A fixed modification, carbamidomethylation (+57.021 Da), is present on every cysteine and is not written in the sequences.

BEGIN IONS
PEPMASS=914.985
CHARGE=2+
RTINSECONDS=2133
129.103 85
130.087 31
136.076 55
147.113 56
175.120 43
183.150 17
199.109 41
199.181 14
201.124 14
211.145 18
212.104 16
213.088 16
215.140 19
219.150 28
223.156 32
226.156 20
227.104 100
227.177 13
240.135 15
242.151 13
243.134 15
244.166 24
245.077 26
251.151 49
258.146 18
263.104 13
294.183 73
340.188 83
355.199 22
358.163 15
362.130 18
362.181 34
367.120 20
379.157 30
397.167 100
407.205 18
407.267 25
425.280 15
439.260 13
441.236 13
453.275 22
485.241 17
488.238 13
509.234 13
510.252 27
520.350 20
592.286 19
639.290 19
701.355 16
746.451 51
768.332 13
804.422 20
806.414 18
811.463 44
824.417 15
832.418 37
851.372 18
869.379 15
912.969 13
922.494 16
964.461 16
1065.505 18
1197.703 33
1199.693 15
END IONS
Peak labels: [(147.113, "y1 +K"), (294.183, "y2 +F"), (407.267, "y3 +I"), (520.350, "y4 +L"), (746.451, "y6 +PE"), (397.167, "b3 +MQH"), (510.252, "b4 +L"), (639.290, "b5 +E"), (768.332, "b6 +E"), (869.379, "b7 +T"), (129.103, "y1-H2O"), (130.087, "y1-NH3"), (379.157, "b3-H2O"), (851.372, "b7-H2O"), (964.461, "b8-H2O"), (1065.505, "b9-H2O"), (340.188, "internal PEL"), (441.236, "internal LTPE"), (453.275, "internal PELI"), (509.234, "internal HLEE")]
Rank 1: MQHLEETLTPELIFK
ID confidence: almost certain
Molecular formula: C83H133N19O25S | Calculated monoisotopic mass: 1827.9441 Da | Matched intensity: 41% | Backbone bonds with an ion: 10 of 14 | Observed mass: 1827.955 Da | Order not fixed by the main ion series: M1-H3, L8-T9, P10-E11

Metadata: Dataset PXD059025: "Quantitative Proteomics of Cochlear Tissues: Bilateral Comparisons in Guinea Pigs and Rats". Species listed for the study: Rattus norvegicus and Cavia porcellus. The sample: run type: fraction series; material: cochlea (whole tissue); health: healthy; extract: SDS-PAGE in-gel trypsin digest; fraction: gel slice 4. Digest: trypsin. Acquisition details: instrument Q Exactive, fragmentation HCD.